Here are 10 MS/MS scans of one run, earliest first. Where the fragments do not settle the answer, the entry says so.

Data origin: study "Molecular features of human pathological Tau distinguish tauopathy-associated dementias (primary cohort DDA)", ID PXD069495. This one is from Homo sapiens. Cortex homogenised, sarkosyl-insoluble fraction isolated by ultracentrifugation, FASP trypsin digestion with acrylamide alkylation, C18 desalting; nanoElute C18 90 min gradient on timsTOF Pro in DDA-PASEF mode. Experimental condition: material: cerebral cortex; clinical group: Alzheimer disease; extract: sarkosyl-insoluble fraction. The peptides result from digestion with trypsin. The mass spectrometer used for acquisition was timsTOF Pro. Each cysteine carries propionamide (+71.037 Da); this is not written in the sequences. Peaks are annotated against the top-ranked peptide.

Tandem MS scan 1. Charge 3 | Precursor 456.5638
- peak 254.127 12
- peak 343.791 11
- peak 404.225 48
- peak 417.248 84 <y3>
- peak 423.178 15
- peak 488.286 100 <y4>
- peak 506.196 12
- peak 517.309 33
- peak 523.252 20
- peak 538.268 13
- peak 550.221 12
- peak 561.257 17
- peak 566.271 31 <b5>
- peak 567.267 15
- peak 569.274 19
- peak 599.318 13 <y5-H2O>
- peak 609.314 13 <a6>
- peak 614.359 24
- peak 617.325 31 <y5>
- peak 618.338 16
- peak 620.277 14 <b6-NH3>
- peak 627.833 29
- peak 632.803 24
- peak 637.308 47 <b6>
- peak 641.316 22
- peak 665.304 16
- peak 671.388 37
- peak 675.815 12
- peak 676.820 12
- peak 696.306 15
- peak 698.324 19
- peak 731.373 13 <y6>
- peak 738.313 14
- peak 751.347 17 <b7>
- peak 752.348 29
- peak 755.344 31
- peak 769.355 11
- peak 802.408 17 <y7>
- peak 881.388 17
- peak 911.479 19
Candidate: NS[Dehydrated]RPEANEALER (confidence 0.25); or NSRPE[Dehydrated]ANEALER (confidence 0.15)
The site of the modification is ambiguous.
Neutral mass: 1366.670 Da

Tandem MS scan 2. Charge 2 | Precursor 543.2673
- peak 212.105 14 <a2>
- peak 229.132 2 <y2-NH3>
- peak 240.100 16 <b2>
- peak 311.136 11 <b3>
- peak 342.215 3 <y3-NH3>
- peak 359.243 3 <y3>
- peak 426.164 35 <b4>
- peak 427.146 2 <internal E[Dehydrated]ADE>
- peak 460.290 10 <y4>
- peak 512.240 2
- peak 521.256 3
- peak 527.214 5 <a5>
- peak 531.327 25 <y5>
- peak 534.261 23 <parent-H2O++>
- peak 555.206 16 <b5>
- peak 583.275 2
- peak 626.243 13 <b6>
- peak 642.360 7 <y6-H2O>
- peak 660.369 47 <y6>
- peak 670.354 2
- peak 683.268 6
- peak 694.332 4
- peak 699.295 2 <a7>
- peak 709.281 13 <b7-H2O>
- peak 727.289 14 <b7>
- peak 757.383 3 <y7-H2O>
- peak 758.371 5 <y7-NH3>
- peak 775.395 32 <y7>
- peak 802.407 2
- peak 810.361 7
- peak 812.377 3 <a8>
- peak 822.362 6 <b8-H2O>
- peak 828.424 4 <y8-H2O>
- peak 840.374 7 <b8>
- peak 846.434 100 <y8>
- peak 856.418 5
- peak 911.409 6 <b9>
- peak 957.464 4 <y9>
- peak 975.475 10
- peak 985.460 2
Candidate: QE[Dehydrated]ADEATLAR (confidence 0.70)
Neutral mass: 1084.520 Da

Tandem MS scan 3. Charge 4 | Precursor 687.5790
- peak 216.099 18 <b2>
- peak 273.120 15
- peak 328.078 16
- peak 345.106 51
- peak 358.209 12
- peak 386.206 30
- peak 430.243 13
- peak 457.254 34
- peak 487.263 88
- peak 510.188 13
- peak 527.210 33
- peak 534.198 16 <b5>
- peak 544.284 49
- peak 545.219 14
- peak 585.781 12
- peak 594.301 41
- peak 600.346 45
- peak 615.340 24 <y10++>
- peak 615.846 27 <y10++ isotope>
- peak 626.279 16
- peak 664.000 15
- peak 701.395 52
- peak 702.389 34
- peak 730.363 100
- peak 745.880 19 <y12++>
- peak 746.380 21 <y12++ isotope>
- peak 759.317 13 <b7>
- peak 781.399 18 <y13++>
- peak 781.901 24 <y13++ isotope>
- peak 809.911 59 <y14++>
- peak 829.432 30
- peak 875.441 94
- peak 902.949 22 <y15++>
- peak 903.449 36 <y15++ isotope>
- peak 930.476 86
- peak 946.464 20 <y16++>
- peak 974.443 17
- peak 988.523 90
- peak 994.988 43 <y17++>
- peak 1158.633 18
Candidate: SQSCGPQPSWGASCPELRPHVEPR (confidence 0.90)
Modified residues: only the fixed ones
Cleavages seen: 9 of 23
Neutral mass: 2746.287 Da
Residues the ladder does not order: S1-Q2, S3-G5, P6-Q7, S13-C14, P15-R24

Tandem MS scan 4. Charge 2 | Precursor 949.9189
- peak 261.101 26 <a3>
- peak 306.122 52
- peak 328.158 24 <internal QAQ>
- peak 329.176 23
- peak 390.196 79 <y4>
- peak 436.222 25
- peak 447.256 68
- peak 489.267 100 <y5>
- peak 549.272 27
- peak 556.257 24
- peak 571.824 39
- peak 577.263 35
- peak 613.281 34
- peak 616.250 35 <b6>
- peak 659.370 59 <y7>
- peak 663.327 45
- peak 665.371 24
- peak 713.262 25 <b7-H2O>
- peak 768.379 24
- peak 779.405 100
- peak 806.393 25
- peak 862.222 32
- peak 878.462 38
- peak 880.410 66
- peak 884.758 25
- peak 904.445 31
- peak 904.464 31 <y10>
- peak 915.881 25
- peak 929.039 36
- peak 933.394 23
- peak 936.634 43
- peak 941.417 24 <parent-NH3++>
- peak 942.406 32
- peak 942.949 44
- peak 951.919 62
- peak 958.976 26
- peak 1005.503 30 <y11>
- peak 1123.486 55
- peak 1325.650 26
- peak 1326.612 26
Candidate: GGCQAQDYTGGMGIVN[Deamidated]GAK (confidence 0.35)
Neutral mass: 1897.823 Da

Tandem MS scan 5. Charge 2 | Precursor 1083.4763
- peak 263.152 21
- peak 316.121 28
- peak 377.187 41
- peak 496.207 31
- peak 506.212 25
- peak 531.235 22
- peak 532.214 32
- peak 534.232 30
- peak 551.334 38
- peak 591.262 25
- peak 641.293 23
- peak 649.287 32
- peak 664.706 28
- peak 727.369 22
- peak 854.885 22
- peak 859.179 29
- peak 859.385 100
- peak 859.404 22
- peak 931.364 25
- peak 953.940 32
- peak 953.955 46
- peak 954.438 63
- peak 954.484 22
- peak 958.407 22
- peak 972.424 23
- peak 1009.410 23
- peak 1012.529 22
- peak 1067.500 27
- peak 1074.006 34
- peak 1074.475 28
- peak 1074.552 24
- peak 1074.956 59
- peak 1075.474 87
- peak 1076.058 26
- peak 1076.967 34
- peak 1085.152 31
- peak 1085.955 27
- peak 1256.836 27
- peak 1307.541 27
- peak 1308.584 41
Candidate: no confident match
Neutral mass: 2164.938 Da

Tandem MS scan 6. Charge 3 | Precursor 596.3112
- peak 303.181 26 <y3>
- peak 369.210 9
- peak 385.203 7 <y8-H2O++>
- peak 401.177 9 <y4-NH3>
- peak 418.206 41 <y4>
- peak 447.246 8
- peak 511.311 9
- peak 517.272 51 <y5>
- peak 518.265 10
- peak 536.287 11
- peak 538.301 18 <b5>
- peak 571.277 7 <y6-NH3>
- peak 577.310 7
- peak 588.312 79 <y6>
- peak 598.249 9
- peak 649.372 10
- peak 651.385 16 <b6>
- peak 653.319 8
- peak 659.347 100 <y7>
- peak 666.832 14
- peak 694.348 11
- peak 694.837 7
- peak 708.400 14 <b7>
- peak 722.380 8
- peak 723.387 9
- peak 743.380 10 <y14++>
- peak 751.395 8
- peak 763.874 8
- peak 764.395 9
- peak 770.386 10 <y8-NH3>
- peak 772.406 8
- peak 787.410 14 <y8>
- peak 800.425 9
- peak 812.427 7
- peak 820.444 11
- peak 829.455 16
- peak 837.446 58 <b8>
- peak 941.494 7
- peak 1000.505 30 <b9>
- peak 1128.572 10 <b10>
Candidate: STLVHLGEYQAAVDGAR (confidence 0.99)
Modified residues: none
Cleavages seen: 11 of 16
Neutral mass: 1785.912 Da
Residues the ladder does not order: S1-L3, V4-H5, G15-R17

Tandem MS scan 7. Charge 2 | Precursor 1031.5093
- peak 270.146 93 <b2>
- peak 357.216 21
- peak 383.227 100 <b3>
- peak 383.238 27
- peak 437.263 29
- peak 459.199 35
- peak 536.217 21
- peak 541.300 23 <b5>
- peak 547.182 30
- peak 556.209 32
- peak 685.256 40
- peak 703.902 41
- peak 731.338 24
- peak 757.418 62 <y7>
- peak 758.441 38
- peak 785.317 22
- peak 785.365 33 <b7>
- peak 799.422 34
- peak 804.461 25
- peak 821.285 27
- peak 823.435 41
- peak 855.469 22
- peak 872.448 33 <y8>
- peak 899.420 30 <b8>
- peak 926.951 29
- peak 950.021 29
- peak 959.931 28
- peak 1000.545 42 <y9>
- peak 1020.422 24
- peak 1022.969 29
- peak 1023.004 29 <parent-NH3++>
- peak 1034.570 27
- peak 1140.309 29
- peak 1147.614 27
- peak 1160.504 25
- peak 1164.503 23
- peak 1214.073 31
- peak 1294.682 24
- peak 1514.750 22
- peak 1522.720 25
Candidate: [Formyl]-LQIASDENYKDPTNLQGK (confidence 0.40)
Neutral mass: 2061.004 Da

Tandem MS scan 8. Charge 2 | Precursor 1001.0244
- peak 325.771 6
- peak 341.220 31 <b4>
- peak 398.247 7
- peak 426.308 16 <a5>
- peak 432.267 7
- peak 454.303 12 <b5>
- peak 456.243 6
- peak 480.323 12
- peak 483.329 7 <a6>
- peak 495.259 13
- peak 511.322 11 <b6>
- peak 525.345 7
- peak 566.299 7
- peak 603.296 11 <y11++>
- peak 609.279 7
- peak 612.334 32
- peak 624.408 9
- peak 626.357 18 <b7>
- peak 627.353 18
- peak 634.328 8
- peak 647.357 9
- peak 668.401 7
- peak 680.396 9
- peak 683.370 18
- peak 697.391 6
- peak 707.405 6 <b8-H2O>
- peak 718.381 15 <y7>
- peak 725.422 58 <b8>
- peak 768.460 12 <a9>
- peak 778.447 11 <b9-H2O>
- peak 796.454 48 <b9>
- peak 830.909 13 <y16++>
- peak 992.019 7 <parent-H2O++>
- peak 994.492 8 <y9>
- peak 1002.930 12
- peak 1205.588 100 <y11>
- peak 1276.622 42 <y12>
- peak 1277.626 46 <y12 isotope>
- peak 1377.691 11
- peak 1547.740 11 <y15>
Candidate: GGLLLGDVAPNFEANTTVGR (confidence 0.90)
Modified residues: none
Cleavages seen: 8 of 19
Neutral mass: 2000.034 Da
Residues the ladder does not order: G1-L4, P10-N11, F12-E13, A14-R20

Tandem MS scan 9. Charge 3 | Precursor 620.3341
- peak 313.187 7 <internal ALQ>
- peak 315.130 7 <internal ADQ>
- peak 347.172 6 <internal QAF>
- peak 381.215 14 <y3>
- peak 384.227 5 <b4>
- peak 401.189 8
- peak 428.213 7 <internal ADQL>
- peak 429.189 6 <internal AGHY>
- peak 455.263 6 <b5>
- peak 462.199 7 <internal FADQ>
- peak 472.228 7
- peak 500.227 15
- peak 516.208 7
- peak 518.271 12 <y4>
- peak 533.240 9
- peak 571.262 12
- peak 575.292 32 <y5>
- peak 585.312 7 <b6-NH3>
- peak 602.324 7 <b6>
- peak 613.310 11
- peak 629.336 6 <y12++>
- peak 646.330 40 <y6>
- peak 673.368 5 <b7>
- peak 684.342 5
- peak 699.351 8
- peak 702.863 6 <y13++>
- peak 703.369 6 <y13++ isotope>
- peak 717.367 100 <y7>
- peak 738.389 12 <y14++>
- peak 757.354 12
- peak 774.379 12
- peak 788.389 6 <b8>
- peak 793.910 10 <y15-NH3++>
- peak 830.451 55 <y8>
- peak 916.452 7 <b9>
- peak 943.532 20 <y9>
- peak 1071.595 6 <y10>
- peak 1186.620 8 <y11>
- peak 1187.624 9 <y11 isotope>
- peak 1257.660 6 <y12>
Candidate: AALQAFADQLIAAGHYAK (confidence 0.99)
Modified residues: none
Cleavages seen: 12 of 17
Neutral mass: 1857.980 Da
Residues the ladder does not order: A1-Q4, Y16-K18

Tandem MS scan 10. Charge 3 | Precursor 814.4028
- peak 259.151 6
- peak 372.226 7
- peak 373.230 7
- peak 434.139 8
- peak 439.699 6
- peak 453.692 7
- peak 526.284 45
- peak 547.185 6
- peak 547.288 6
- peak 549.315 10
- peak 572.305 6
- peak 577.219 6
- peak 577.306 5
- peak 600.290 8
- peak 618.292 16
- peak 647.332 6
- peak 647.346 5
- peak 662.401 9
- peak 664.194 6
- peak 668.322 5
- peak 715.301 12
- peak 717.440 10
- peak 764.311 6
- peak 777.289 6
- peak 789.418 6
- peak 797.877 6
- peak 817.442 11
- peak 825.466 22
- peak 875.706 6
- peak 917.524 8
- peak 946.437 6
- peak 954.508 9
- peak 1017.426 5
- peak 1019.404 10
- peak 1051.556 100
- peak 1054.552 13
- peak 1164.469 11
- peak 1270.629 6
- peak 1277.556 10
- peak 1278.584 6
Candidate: no peptide assigned
Neutral mass: 2440.187 Da